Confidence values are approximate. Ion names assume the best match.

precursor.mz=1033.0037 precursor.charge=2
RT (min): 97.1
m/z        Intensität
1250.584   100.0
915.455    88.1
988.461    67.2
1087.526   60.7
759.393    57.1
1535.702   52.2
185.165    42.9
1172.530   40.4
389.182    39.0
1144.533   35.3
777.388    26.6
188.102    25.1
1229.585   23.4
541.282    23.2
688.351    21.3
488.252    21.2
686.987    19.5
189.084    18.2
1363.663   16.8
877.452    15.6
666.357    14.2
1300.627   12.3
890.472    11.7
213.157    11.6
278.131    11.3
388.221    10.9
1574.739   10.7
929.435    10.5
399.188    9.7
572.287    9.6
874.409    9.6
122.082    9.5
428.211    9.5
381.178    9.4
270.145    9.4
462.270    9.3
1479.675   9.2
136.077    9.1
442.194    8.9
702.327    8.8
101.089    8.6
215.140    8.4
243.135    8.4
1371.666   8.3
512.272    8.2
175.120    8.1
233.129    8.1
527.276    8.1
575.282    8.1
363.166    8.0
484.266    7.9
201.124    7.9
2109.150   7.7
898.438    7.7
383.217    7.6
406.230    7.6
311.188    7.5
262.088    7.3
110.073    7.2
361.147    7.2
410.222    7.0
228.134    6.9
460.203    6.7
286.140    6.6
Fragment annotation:
| m/z | ion |
|---|---|
| 110.073 | imm(H) |
| 136.077 | imm(Y) |
| 175.120 | y1 |
| 201.124 | internal LS |
| 215.140 | a2 |
| 243.135 | b2 |
| 286.140 | internal LGD |
| 383.217 | y3 |
| 399.188 | b4-H2O |
| 484.266 | y4 |
| 512.272 | b5-H2O |
| 541.282 | y5 |
| 688.351 | y6 |
| 702.327 | b7 |
| 759.393 | y7 |
| 874.409 | y8 |
| 988.461 | y9 |
| 1087.526 | y10 |
| 1250.584 | y11 |
| 1363.663 | y12 |
| 1535.702 | y14 |
Likeliest peptide: ELSSLGDIYVNDAFGTAHR (0.99)
Measured neutral mass: 2063.993 Da

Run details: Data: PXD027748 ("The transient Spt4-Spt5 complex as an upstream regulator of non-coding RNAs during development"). Origin (species): Paramecium tetraurelia. Sample details: material: whole-cell extract; time: beginning of sexual cycle (meiosis); medium: WGP medium, then starved; extract: anti-FLAG immunoprecipitate. Digestion was done with trypsin. Instrument = Q Exactive.